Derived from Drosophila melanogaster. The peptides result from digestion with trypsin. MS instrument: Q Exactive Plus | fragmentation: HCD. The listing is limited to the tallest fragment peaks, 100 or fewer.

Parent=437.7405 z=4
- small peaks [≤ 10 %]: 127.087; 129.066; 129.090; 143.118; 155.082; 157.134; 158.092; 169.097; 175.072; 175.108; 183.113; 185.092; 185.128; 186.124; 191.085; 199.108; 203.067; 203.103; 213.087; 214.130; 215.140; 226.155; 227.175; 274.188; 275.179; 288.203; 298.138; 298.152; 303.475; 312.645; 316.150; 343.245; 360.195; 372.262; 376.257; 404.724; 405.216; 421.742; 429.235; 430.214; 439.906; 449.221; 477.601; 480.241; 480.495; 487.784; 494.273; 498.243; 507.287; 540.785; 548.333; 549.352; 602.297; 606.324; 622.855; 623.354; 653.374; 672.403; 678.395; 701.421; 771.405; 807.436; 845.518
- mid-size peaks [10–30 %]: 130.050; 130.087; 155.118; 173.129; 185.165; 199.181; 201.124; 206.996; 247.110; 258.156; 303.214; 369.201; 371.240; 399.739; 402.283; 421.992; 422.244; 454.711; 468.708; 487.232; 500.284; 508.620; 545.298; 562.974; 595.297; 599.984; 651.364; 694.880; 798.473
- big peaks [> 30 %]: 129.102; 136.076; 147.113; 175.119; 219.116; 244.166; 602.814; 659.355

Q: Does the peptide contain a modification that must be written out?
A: Yes, namely oxidation on M1.

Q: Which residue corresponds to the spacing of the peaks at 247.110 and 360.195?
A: Gap 113.085: leucine or isoleucine (L/I), residue mass 113.084.

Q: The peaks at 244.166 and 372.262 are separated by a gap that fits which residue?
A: The distance between the peaks is 128.096, which fits the residue mass of lysine (K), 128.095.

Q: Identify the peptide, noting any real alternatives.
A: M[+15.9949]VISGGNFKPDTLKPK
Estimated confidence: 99%

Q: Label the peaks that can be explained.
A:
* 129.10 = y1-H2O
* 130.09 = y1-NH3
* 147.11 = y1
* 183.11 = b2-CH4SO
* 219.12 = a2
* 226.16 = y2-H2O
* 244.17 = y2
* 247.11 = b2
* 360.20 = b3
* 372.26 = y3
* 399.74 = y7 2+
* 421.74 = precursor-CH4SO 4+
* 622.86 = y11 2+
* 623.35 = y11 2+ 13C
* 651.36 = y12 2+
* 694.88 = y13 2+
* 701.42 = y6
* 798.47 = y7